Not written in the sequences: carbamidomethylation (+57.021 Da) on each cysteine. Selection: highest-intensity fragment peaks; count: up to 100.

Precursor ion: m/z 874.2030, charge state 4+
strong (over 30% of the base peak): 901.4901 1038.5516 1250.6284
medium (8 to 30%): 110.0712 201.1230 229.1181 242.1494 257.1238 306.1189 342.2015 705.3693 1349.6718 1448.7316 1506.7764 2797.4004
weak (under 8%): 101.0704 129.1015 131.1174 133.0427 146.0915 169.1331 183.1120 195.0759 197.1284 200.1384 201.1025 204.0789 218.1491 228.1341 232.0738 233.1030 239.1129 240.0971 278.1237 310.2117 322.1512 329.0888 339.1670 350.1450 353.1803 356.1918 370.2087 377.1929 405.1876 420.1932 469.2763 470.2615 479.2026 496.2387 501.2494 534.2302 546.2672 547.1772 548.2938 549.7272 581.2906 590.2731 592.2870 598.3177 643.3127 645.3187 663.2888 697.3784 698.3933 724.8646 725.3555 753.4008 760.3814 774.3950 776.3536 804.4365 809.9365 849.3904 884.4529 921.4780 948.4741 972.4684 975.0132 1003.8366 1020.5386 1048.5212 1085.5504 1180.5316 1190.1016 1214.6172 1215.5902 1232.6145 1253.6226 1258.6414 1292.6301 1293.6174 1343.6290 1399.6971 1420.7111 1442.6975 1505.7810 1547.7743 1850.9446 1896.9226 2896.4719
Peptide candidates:
#1 DLLQQVPNAHKDWVCALGVVPDHPVLLSGCR (secure, 99%)
Formula: C154H245N45O44S2; Calculated mass: 3492.7758 Da; Explained intensity: 68%; Backbone bonds with an ion: 15 of 30; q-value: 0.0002
Identified fragments: y4 479.2026; y5 592.2870; y6 705.3693; y7 804.4365; y8 901.4901; y9 1038.5516; y11 1250.6284; y14 1505.7810; y14++ 753.4008; y15++ 809.9365; y18++ 975.0132; y25 2797.4004; y26 2896.4719; y26++ 1448.7316; b2 229.1181; b3 342.2015; b4 470.2615; b5 598.3177; b6 697.3784; y8-NH3 884.4529; y9-H2O 1020.5386; y11-H2O 1232.6145; b5-NH3 581.2906; a2 201.1230; int. VP-CO 169.1331; int. VP 197.1284; int. QV-CO 200.1384; int. CA-CO 204.0789; int. QV 228.1341; int. CA 232.0738; int. LQ 242.1494; int. QQ 257.1238; int. PVL 310.2117; int. PDH 350.1450; int. QQV 356.1918; int. LQQ 370.2087; int. LQQV 469.2763; int. PDHPV 546.2672; int. PNAHK 548.2938; imm. Q 101.0704; imm. H 110.0712; imm. C(cam) 133.0427

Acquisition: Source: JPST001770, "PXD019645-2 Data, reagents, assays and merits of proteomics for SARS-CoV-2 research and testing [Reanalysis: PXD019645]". The digestion used trypsin. These spectra were measured on Orbitrap Fusion Lumos.